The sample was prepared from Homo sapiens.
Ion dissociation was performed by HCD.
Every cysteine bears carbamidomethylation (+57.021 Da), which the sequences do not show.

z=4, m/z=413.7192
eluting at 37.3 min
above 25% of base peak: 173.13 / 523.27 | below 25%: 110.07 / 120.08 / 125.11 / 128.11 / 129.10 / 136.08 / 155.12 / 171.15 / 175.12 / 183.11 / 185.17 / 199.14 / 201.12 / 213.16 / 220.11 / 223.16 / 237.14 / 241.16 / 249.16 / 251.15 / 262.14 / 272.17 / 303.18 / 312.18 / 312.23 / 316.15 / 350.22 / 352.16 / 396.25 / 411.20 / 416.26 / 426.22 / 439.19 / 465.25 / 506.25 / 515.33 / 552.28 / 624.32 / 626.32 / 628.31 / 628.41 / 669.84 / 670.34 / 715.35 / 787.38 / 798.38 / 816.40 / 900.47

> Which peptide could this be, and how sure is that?
TVLSDVHLYTPNHR (high)

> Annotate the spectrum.
y1 = 175.12 | y2 = 312.18 | y3 = 426.22 | y4 = 523.27 | y4++ = 262.14 | y5 = 624.32 | y6 = 787.38 | y7 = 900.47 | y10++ = 626.32 | y11++ = 669.84 | b2 = 201.12 | y4-NH3 = 506.25 | b2-H2O = 183.11 | a2 = 173.13 | internal VL-CO = 185.17 | internal VL = 213.16 | internal HL-CO = 223.16 | internal VH = 237.14 | internal HL = 251.15 | internal LSD = 316.15 | internal VHL = 350.22 | internal DVH = 352.16 | internal SDVH = 439.19 | internal DVHL = 465.25 | H immonium = 110.07 | Y immonium = 136.08 | y11++ 13C = 670.34

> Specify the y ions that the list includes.
y1, y2, y3, y4, y5, y6, y7, y10 and y11.

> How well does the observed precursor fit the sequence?
By calculation the m/z is 413.7192, which means an error of -0.1 ppm.

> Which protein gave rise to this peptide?
Methyltransferase-like protein 22 (METTL22, Q9BUU2), residues 19 to 32.

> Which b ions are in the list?
b2.